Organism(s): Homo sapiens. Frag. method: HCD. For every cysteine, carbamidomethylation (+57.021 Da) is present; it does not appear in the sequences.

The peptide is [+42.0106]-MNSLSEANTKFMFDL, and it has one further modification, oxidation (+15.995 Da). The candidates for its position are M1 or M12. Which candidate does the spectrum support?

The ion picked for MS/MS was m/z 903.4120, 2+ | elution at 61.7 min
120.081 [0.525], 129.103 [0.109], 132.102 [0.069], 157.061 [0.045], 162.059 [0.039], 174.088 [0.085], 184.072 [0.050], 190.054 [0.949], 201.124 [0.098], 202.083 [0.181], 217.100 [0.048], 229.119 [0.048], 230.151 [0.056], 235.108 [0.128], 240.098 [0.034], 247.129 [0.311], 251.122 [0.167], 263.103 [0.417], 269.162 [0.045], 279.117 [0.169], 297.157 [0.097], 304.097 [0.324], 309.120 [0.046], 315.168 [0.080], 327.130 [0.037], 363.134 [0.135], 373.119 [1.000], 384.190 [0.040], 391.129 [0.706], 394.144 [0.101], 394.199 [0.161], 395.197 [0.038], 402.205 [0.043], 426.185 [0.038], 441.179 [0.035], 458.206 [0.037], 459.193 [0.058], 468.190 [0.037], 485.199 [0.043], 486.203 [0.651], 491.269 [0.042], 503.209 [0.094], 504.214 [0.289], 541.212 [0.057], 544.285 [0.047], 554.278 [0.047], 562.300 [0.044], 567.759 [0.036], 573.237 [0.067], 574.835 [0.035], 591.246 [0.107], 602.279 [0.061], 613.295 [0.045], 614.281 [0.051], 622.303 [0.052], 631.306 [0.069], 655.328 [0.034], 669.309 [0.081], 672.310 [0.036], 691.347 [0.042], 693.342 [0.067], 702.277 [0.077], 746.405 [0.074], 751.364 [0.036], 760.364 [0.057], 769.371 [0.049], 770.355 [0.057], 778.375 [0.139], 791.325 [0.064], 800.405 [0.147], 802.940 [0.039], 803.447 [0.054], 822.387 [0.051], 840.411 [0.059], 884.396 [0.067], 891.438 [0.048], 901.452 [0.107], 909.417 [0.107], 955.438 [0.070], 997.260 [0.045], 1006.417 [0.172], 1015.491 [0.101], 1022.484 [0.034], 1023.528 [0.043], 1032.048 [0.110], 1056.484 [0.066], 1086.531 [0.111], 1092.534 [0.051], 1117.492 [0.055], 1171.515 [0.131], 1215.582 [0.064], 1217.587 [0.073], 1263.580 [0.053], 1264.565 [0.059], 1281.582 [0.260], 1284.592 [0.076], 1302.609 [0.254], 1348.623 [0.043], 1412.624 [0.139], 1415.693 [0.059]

Checked against b1 at 190.054, b2 at 304.097 and b3 at 391.129: M1 fits, no fit for M12. The peptide is [+42.0106]-M[+15.9949]NSLSEANTKFMFDL; the site is M1.

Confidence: very strong
Peaks accounted for: 373.12 = b3-H2O, 190.05 = b1, 391.13 = b3, 486.20 = b4-H2O, 120.08 = immonium F, 263.10 = FD internal, 304.10 = b2, 247.13 = y2, 504.21 = b4, 1281.58 = b11, 1302.61 = y11, 202.08 = NS internal, 1006.42 = b9, 279.12 = FM internal, 251.12 = FM-CO internal, 394.20 = y3, 800.41 = y6, 1412.62 = b12, 363.13 = a3, 235.11 = FD-CO internal, 1086.53 = y9, 901.45 = y7, 591.25 = b5, 394.14 = MFD internal, 1015.49 = y8, 201.12 = SL internal, 297.16 = NSL-H2O internal, 174.09 = NS-CO internal, 315.17 = NSL internal, 702.28 = b6-H2O, 1284.59 = y11-H2O, 1217.59 = b11-CH4SO, 132.10 = y1, 573.24 = b5-H2O, 1215.58 = y10, 791.33 = b7, 1415.69 = y12, 1264.57 = b11-NH3, 541.21 = FMFD internal, 230.15 = TK internal, 1117.49 = b10-NH3, 1263.58 = b11-H2O, 184.07 = NS-H2O internal, 229.12 = y2-H2O, 554.28 = KFMF internal, 1348.62 = b12-CH4SO, 162.06 = a1, 426.19 = FMF internal, 327.13 = b3-CH4SO, 672.31 = y5, 567.76 = b10^2+, 240.10 = b2-CH4SO